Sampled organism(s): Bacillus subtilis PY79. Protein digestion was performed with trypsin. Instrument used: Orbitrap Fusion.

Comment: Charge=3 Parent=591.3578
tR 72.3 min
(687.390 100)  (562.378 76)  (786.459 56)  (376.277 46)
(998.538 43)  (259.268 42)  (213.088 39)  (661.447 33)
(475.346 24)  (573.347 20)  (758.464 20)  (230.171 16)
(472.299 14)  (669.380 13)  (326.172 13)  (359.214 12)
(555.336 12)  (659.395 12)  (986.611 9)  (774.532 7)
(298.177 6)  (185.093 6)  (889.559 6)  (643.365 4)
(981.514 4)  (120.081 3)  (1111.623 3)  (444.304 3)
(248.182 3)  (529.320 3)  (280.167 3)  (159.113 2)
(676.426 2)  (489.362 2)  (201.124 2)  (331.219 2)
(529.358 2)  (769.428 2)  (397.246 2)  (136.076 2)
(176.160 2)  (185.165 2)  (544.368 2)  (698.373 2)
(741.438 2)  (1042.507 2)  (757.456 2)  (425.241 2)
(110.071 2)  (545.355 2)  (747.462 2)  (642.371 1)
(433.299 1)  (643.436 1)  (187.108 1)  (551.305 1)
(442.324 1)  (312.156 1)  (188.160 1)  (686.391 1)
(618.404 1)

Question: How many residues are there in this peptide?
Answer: Its length is 12 residues.

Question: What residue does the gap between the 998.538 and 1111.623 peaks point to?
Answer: The spacing of 113.085 matches leucine or isoleucine (L/I), whose residue mass is 113.084.

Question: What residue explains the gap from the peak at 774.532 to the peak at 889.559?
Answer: For a gap of 115.027, the match is aspartate (D), with residue mass 115.027.

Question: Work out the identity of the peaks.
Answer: 687.39: b4, 562.38: y3, 786.46: b5, 376.28: y1, 998.54: b7, 213.09: internal PD, 661.45: y4, 475.35: y2, 573.35: b3, 758.46: a5, 230.17: tag ion, 472.30: b2, 669.38: b4-H2O, 326.17: internal PDI, 359.21: b1, 555.34: b3-H2O, 659.40: a4, 986.61: y7, 774.53: y5, 185.09: internal PD-CO, 889.56: y6, 981.51: b7-NH3, 1111.62: b8, 444.30: a2, 159.11: internal VS-CO, 331.22: a1, 769.43: b5-NH3, 544.37: y3-H2O, 425.24: internal VPDI, 545.36: a3, 642.37: y10-NH3(2+), 643.44: y4-H2O, 187.11: internal VS, 312.16: internal VPD

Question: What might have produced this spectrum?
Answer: (tmt)-ELTNVPDIVSVK(tmt) (prob. 99%)